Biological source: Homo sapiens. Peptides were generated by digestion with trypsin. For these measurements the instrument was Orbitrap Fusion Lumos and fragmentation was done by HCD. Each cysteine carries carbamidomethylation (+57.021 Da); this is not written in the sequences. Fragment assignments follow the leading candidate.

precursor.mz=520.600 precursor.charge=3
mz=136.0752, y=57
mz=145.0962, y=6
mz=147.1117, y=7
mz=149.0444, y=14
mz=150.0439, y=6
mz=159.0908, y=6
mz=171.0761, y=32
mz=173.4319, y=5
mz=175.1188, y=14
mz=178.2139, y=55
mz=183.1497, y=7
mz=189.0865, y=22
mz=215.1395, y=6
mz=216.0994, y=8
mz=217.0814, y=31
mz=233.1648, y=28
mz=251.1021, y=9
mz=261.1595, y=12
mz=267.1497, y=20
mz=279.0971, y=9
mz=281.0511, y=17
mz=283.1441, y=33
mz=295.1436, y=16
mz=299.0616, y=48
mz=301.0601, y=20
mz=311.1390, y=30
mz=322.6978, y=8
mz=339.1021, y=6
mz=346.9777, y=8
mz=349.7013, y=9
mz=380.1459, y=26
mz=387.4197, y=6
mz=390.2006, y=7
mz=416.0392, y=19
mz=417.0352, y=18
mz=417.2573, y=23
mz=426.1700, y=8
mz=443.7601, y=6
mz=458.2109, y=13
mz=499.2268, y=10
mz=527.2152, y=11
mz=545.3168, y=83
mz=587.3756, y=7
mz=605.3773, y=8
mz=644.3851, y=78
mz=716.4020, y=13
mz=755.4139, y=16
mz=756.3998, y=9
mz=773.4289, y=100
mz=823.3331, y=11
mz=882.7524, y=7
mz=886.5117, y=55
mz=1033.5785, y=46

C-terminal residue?
The residue is arginine (R).

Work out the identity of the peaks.
y1 175.12
y2 417.26
y3 545.32
y4 644.39
y4²⁺ 322.70
y5 773.43
y6 886.51
y6²⁺ 443.76
y7 1033.58
b2 217.08
b3 380.15
b4 527.22
y5-H2O 755.41
y5-NH3 756.40
a2 189.09
int(FL-CO) 233.16
int(DY-CO) 251.10
int(FL) 261.16
int(FF-CO) 267.15
int(DY) 279.10
int(YF-CO) 283.14
int(FF) 295.14
int(YF) 311.14
int(FLE) 390.20
int(DYF) 426.17
int(YFF) 458.21
immonium Y 136.08

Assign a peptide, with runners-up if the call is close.
1. TDYFFLEVQK[+114.0429]R	99%

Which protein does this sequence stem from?
Zinc finger ZZ-type and EF-hand domain-containing protein 1 (ZZEF1, O43149), residues 2492 to 2502.

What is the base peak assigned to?
For m/z 773.4289, the assignment is y5: the last 5 residues (EVQKR), charge 1+.

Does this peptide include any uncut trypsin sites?
None were missed.

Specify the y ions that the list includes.
y1, y2, y3, y4, y5, y6 and y7.